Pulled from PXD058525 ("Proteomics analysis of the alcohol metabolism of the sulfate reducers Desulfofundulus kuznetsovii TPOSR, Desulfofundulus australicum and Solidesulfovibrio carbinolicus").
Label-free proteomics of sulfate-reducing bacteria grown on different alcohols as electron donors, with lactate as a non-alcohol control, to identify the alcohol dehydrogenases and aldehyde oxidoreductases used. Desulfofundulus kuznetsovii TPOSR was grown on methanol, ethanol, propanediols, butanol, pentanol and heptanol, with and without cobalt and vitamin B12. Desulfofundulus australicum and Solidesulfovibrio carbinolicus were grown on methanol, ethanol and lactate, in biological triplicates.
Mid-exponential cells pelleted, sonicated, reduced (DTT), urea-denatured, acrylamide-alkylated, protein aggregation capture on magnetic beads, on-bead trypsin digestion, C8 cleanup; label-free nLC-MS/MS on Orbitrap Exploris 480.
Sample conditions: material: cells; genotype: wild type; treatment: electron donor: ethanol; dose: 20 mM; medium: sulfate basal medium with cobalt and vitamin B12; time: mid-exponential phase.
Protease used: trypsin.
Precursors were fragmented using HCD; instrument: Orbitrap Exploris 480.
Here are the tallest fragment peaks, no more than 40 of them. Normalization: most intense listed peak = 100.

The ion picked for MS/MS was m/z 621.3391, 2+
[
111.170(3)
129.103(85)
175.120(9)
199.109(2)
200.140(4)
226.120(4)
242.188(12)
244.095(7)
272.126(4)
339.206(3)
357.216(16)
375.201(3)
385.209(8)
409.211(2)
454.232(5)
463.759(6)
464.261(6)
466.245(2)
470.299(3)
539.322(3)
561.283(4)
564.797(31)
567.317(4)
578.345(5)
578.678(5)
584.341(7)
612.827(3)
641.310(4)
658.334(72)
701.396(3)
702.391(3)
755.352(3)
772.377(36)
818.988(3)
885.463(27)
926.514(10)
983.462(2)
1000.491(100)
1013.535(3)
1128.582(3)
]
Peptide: LKDLNPWAER (confidence 0.99)
Mods: none; Precursor mass error: +5.8 ppm; Bond coverage: 8 of 9; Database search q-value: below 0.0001; From protein: Carbamoyl phosphate synthase large chain (carB, A0A4P6HKI8); Stretches of unproven order: A8-E9
Fragment ions: 175.120: y(1); 375.201: y(3); 561.283: y(4); 658.334: y(5); 772.377: y(6); 885.463: y(7); 1000.491: y(8); 1128.582: y(9); 564.797: y(9)^2; 242.188: b(2); 357.216: b(3); 470.299: b(4); 584.341: b(5); 641.310: y(5)-NH3; 755.352: y(6)-NH3; 983.462: y(8)-NH3; 339.206: b(3)-H2O; 567.317: b(5)-NH3; 612.827: prec-NH3^2